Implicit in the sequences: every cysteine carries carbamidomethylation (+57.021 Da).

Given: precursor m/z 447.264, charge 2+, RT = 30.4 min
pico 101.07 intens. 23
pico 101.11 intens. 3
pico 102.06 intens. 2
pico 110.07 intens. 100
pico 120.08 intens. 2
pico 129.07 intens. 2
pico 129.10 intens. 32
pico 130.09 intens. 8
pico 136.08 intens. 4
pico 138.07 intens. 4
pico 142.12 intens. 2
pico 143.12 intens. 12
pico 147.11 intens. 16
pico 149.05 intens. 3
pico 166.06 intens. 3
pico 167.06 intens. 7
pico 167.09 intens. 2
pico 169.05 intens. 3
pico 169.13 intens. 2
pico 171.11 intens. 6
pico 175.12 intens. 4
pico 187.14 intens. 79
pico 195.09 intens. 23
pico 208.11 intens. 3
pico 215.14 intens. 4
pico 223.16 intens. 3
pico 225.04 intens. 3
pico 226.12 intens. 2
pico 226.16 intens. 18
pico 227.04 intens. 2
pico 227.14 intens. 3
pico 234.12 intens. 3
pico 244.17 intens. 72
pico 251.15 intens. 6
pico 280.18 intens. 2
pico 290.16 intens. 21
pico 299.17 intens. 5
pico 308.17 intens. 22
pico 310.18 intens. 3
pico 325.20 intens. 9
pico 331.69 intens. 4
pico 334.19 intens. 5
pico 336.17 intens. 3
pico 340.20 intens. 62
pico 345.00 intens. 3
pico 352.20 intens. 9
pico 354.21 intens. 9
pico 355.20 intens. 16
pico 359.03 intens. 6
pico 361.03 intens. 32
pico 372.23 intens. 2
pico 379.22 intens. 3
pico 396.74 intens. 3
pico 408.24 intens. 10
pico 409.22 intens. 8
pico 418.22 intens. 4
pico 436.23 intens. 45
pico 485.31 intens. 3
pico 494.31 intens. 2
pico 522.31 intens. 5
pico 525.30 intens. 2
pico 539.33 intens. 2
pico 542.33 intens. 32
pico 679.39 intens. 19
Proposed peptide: TLHGLQPK
Estimated confidence: very strong, 99%
Calculated monoisotopic mass: 892.5131 Da | Share of listed intensity explained: 82% | Bond coverage: 7 of 7 | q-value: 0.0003
Interpreted peaks:
imm. Q 101.07
imm. K 101.11
imm. H 110.07
y1-H2O 129.10
y1-NH3 130.09
int(GL-CO) 143.12
y1 147.11
int(HG-CO) 167.09
int(GL) 171.11
a2 187.14
int(HG) 195.09
b2 215.14
int(LH-CO) 223.16
int(QP) 226.12
y2-H2O 226.16
y2-NH3 227.14
y2 244.17
int(LH) 251.15
int(GLQ) 299.17
int(LHG) 308.17
y6-NH3^2 331.69
b3-H2O 334.19
y6^2 340.20
b3 352.20
y3-H2O 354.21
y3-NH3 355.20
y3 372.23
y7^2 396.74
b4 409.22
int(HGLQ) 436.23
y4 485.31
a5 494.31
b5 522.31
y5-NH3 525.30
y5 542.33
y6 679.39

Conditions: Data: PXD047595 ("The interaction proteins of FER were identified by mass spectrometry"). Taxon: Arabidopsis thaliana. Sample details: genotype: FER-GFP transgenic; treatment: FER-GFP pull-down. Digestion protease: trypsin. Note that the data were acquired on Q Exactive Plus with HCD fragmentation.